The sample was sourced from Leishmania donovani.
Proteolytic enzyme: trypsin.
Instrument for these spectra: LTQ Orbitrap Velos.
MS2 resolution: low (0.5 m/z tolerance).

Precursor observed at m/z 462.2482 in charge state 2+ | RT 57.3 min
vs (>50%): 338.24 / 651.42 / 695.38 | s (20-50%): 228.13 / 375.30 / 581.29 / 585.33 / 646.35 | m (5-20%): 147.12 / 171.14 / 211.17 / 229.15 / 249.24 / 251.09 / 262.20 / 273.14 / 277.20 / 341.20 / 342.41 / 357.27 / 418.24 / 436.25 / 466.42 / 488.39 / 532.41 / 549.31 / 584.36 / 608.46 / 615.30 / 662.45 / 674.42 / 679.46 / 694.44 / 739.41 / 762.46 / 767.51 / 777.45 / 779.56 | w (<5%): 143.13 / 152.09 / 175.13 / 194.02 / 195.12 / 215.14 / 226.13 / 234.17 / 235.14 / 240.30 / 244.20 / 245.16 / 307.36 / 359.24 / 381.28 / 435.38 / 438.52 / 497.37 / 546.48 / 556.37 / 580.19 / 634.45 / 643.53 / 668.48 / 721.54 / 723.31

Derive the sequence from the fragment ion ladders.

The precursor, m/z 462.2482 with charge state 2+, has neutral mass 922.482 Da.

y series from the C-terminal end, starting value H2O + H+ (19.018):
y1 147.12: +128.10 = K/Q
y2 262.20: +115.08 = D
y3 375.30: +113.10 = L/I
y4 488.39: +113.09 = L/I
y5 651.42: +163.03 = Y
y6 779.56: +128.14 = K/Q
Delta mass, final y ion to intact peptide (MH+): 143.93 = a gap that fits G + S (order open)

b ions read from the N-terminal end; the starting point is a proton (1.007):
b 273.14: +272.13 = a stretch that the mass alone does not identify
b 436.25: +163.11 = Y
b 549.31: +113.06 = L/I
b 662.45: +113.14 = L/I
b 777.45: +115.00 = D
MH+ - H2O - last b ion: 128.03 = K/Q

Sequence with mass gaps: [143.93](K/Q)YLLD(K/Q). L stands for leucine or isoleucine, which have the same mass.

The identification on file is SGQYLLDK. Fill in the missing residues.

- SG: calculated 144.053, observed 143.93
Its calculated mass is 922.476 Da, and the precursor gives 922.482.

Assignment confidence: confident, 99%
Labelled peaks: 651.42 (y5) | 375.30 (y3) | 488.39 (y4) | 549.31 (b5) | 262.20 (y2) | 662.45 (b6) | 779.56 (y6) | 777.45 (b7) | 147.12 (y1) | 436.25 (b4) | 418.24 (b4-H2O) | 762.46 (y6-NH3) | 273.14 (b3) | 357.27 (y3-H2O) | 244.20 (y2-H2O)